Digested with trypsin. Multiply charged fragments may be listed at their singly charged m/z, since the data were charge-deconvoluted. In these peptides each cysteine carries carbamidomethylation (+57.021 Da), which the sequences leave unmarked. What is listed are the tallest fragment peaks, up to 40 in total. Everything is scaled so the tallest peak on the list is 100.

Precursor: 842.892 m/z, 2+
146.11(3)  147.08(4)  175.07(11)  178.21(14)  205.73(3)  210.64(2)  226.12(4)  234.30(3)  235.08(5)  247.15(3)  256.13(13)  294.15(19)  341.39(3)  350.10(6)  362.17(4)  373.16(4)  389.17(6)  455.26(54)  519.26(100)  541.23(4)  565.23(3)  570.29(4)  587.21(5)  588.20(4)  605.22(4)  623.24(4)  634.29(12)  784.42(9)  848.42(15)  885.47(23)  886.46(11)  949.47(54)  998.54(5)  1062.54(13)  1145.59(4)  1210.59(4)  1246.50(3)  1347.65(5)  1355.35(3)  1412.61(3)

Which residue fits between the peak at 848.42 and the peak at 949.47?
The interval measures 101.05 and matches threonine (T), residue mass 101.05.

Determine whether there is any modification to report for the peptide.
Modified: yes (oxidation on M6 and oxidation on M14).

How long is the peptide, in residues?
Length: 15 residues.

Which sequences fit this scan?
{"SSVDSM(+15.99)ITTLDPQM(+15.99)K": "99%"}

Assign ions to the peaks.
m/z 147.08: a2
m/z 175.07: b2
m/z 226.12: internal PQ
m/z 235.08: internal SM(+15.99)
m/z 256.13: b3-H2O
m/z 294.15: y2
m/z 350.10: internal DSM(+15.99)
m/z 362.17: internal M(+15.99)IT
m/z 373.16: internal PQM(+15.99)
m/z 389.17: b4
m/z 455.26: y4-CH4SO
m/z 519.26: y4
m/z 570.29: y5-CH4SO
m/z 605.22: b6-H2O
m/z 623.24: b6
m/z 634.29: y5
m/z 784.42: y7-CH4SO
m/z 848.42: y7
m/z 885.47: y8-CH4SO
m/z 949.47: y8
m/z 1062.54: y9
m/z 1145.59: y10-CH4SO
m/z 1347.65: y12-CH4SO

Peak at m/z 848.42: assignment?
At m/z 848.42: y7, corresponding to the last 7 residues (TLDPQMK), charge 1+.

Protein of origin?
Protein PRRC1 (LOC118266379, A0A9R0EUZ5, Spodoptera frugiperda), residues 167 to 181 (other genes whose proteins hold it: 2).

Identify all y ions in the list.
y2, y4, y5, y7, y8 and y9.

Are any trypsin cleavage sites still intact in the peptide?
Zero.